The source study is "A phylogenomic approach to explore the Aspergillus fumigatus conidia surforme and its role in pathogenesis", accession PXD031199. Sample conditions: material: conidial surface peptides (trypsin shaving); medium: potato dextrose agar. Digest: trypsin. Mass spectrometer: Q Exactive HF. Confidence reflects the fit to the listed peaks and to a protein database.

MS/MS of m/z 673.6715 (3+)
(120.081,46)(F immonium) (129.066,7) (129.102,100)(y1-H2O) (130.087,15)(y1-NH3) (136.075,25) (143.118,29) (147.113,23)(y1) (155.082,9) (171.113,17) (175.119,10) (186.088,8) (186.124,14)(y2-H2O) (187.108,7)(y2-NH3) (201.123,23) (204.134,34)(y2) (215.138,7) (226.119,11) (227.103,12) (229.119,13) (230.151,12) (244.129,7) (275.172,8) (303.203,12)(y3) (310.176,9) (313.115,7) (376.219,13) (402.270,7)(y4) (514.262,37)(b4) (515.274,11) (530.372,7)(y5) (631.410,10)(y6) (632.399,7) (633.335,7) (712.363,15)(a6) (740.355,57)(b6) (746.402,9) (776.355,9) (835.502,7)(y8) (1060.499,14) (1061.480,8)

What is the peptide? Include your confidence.
* ERVEPEVDDDGFTKVVGK: 0.99

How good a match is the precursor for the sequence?
theoretical_mz=673.6725; error=-1.5 ppm.

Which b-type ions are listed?
b4 and b6.

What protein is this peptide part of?
Pre-rRNA-processing protein TSR2 (ALT_4403, A0AAN4PI32, Aspergillus lentulus), residues 179 to 196.